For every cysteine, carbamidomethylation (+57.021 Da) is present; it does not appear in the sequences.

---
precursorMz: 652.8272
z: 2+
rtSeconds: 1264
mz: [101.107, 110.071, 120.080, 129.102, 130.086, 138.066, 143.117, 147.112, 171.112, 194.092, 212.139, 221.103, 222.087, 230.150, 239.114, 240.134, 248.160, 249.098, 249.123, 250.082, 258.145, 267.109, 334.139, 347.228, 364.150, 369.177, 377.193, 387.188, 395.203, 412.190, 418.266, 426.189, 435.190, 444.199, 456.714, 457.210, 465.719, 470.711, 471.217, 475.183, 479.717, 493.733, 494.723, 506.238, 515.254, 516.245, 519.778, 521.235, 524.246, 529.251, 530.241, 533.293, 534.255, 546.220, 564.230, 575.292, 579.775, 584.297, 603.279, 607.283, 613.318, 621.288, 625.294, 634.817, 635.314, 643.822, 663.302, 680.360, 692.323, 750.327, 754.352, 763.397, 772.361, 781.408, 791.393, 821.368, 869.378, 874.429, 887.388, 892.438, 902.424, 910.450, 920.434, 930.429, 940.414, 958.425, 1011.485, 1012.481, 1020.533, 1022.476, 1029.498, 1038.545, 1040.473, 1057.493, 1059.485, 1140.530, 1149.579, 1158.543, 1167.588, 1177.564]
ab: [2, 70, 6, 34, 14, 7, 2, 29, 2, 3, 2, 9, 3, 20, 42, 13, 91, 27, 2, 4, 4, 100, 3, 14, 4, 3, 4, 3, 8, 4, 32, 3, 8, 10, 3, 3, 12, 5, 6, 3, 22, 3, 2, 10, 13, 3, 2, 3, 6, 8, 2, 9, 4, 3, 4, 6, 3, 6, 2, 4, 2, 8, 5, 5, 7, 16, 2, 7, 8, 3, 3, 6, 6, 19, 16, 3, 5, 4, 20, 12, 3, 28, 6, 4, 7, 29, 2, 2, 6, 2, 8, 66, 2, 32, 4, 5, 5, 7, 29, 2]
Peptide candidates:
* HEKETFDAVTK (prob. 0.99)
Explained intensity: 83%; Bond coverage: 10 of 10; Observed mass: 1303.640 Da; Order not fixed by the main ion series: none
Fragment ions: imm. K 101.11; imm. H 110.07; imm. F 120.08; y1-H2O 129.10; y1-NH3 130.09; internal AV-CO 143.12; y1 147.11; internal AV 171.11; y2-H2O 230.15; a2 239.11; y2 248.16; b2-H2O 249.10; internal TF 249.12; y5-H2O²⁺ 258.15; b2 267.11; internal FDA 334.14; y3 347.23; internal TFD 364.15; internal EKE-H2O 369.18; b3-H2O 377.19; internal EKE 387.19; b3 395.20; y4 418.27; b7-H2O²⁺ 435.19; b7²⁺ 444.20; b8-H2O²⁺ 470.71; b8-H2O²⁺+i 471.22; b8²⁺ 479.72; b4-H2O 506.24; y9²⁺ 519.78; b4 524.25; b9²⁺ 529.25; y5 533.29; y10-H2O²⁺ 575.29; b10²⁺ 579.78; y10²⁺ 584.30; b5-H2O 607.28; b5 625.29; parent-H2O²⁺ 643.82; y6 680.36; b6-H2O 754.35; y7-H2O 763.40; b6 772.36; y7 781.41; b7-H2O 869.38; b7 887.39; y8-H2O 892.44; y8 910.45; a8 930.43; b8-H2O 940.41; b8 958.43; y9-H2O 1020.53; a9 1029.50; y9 1038.55; b9-NH3 1040.47; b9 1057.49; b10-H2O 1140.53; y10-H2O 1149.58; b10 1158.54; y10 1167.59

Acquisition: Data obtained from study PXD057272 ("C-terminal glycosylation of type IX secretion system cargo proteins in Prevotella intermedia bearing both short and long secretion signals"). Sample species: Prevotella intermedia ATCC 25611 = DSM 20706. Sample details: strain: ATCC 25611; medium: brain-heart infusion and tryptic soy broth with hemin, vitamin K and cysteine; time: 24 h growth. Proteins were cut into peptides with trypsin. Tandem mass spectra were obtained on Orbitrap Fusion Lumos.